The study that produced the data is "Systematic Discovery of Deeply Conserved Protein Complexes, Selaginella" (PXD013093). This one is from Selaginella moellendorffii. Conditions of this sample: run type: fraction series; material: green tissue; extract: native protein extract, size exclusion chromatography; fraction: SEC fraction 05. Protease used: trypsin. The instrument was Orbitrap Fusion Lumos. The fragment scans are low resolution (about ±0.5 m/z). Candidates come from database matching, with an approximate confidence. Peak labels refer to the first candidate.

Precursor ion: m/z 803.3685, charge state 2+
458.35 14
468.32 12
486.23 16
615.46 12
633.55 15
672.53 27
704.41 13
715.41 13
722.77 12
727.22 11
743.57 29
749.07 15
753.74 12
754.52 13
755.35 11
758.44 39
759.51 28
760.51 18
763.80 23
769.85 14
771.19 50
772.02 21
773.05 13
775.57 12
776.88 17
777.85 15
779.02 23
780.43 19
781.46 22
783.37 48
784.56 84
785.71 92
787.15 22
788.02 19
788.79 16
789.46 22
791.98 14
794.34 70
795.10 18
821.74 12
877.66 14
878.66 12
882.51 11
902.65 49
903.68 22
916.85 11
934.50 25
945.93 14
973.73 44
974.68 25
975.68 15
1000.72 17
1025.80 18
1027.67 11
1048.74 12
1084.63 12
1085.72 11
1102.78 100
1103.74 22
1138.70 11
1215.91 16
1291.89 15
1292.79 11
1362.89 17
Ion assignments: 672.53 y7+ | 902.65 y9+ | 973.73 y10+ | 1102.78 y11+ | 1215.91 y12+ | 633.55 b6+ | 704.41 b7+ | 934.50 b9+ | 1048.74 b10+ | 1291.89 b13+ | 1362.89 b14+ | 784.56 y8-NH3+ | 615.46 b6-H2O+ | 794.34 prec-H2O++ | 903.68 y9+ 13C | 974.68 y10+ 13C | 1103.74 y11+ 13C | 1292.79 b13+ 13C
Call: SSESIEATENGADAPK
ID confidence: secure, 99%
Other candidates: nothing close
Formula: C64H104N18O30
Cleavages seen: 8 of 15
Organism: Selaginella moellendorffii
Neutral mass: 1604.722 Da
Stretches of unproven order: S1-S4, T8-E9, G11-D13, P15-K16